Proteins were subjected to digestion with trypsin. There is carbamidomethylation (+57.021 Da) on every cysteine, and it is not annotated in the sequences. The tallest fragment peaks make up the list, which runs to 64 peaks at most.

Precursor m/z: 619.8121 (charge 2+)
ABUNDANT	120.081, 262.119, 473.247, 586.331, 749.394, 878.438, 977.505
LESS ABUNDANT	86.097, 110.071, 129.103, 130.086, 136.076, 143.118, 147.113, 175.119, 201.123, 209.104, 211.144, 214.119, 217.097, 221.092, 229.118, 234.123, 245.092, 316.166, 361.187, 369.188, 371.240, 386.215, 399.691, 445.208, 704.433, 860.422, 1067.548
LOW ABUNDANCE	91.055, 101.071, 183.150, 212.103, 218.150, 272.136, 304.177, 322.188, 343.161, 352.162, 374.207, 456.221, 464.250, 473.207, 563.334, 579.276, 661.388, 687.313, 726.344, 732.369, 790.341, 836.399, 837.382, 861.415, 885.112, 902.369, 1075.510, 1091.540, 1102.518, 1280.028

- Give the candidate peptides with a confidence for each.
  FNVEYLSPNR
Confidence: 99%
Runners-up: none close

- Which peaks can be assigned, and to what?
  {"y1": 175.119, "y3": 386.215, "y4": 473.247, "y5": 586.331, "y6": 749.394, "y7": 878.438, "y8": 977.505, "y9": 1091.540, "b2": 262.119, "b3": 361.187, "y2-NH3": 272.136, "y3-NH3": 369.188, "y4-NH3": 456.221, "y6-NH3": 732.369, "y7-H2O": 860.422, "y7-NH3": 861.415, "b2-NH3": 245.092, "b4-NH3": 473.207, "a2": 234.123, "internal LS": 201.123, "internal PN": 212.103, "internal NV": 214.119, "internal VE": 229.118, "internal NVE": 343.161, "imm(L/I)": 86.097, "imm(F)": 120.081, "imm(Y)": 136.076}

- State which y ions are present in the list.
  y1, y3, y4, y5, y6, y7, y8 and y9.